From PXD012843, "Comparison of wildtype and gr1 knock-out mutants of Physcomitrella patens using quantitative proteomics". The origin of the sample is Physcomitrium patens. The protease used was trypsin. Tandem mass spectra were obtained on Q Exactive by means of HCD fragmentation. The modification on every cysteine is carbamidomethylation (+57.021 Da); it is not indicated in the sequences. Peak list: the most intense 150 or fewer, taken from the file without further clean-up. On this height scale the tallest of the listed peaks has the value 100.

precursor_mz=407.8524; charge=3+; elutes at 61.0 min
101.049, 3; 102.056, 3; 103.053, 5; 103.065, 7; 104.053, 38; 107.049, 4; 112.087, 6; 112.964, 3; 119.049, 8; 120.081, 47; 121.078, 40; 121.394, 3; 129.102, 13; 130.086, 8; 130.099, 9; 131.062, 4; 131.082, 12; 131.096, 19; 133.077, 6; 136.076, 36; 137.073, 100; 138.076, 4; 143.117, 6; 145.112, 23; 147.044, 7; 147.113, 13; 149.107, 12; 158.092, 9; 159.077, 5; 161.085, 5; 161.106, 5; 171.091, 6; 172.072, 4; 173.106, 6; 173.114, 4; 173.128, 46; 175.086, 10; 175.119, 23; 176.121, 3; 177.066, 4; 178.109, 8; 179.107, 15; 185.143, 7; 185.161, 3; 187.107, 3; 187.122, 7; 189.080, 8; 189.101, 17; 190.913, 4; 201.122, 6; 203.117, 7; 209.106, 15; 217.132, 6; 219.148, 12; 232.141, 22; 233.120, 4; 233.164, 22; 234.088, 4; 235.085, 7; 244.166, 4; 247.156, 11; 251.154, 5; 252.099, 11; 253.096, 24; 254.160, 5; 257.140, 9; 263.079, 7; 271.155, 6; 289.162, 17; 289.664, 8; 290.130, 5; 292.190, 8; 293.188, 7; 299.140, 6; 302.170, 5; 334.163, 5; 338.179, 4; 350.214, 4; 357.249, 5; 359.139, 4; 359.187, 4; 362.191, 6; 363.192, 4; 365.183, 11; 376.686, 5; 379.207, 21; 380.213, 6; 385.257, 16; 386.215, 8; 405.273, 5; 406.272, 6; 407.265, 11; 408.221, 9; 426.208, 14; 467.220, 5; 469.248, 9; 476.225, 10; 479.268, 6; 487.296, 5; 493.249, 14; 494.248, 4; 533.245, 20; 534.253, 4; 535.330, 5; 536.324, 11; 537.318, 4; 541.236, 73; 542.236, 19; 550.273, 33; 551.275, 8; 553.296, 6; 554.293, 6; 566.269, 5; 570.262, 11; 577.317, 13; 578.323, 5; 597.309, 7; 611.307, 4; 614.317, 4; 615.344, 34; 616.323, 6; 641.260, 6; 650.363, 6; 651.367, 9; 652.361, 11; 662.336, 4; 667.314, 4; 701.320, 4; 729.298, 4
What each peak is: 175.119 y1; 232.141 y2; 379.207 y3; 493.249 y4; 550.273 y5; 254.160 b2; 426.208 b4; 541.236 b5; 729.298 b7; 158.092 y1-17; 476.225 y4-17; 533.245 y5-17; 104.053 Imm-M; 112.087 Imm-R-17; 120.081 Imm-F; 176.121 y1 M+1; 380.213 y3 M+1; 494.248 y4 M+1; 534.253 y5-17 M+1; 542.236 b5 M+1; 551.275 y5 M+1
Likeliest peptide: RPGDDMGNFGR (confidence 99%)
Elemental formula: C49H76N18O17S | Matched intensity: 27% | Bond coverage: 8 of 10 | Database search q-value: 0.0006 | Protein: Tyrosinase copper-binding domain-containing protein (LOC112286873, A0A2K1K1L4) | Protein's organism: Physcomitrium patens | Precursor neutral mass: 1220.535 Da | Order not fixed by the main ion series: R1-P2, G3-D4